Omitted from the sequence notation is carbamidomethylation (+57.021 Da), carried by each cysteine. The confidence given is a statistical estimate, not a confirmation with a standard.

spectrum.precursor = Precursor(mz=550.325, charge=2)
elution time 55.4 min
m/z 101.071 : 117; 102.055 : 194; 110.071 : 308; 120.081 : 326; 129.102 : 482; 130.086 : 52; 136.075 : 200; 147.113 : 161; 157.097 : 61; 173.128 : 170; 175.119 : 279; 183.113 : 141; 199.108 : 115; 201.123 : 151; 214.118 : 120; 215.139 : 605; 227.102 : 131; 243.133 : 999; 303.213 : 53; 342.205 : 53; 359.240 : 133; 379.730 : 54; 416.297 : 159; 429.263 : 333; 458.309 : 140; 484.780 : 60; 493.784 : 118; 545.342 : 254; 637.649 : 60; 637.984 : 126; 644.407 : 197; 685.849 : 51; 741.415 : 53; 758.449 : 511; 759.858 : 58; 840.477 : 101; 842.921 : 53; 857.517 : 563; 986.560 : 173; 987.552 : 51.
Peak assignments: 147.113 y1, 303.213 y2, 416.297 y3, 545.342 y4, 644.407 y5, 758.449 y6, 379.730 y6²⁺, 857.517 y7, 429.263 y7²⁺, 986.560 y8, 493.784 y8²⁺, 243.133 b2, 342.205 b3, 129.102 y1-H2O, 130.086 y1-NH3, 484.780 y8-H2O²⁺, 215.139 a2, 214.118 int(VN), 102.055 imm. E
Proposed peptide: IEVNVELRK 99%
Calculated mass: 1098.6397 Da | Matched intensity: 65% | Cleavages seen: 8 of 8 | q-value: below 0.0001 | Source protein: Importin subunit alpha-1 (Kpna2, P52293) | Location: 32-40 | Residues whose order the peaks leave open: none

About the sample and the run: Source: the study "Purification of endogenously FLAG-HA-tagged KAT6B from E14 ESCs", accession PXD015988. The sample was sourced from Mus musculus. Recorded for this sample: strain: E14 embryonic stem cells; material: nuclear extract; genotype: endogenous N-terminal FLAG-HA-tagged Kat6b; treatment: FLAG affinity purification, bait KAT6B; extract: anti-FLAG pull-down eluate, in-gel trypsin digest. Protease used: trypsin. The instrument in this experiment was Orbitrap Fusion Lumos; ions were fragmented by HCD.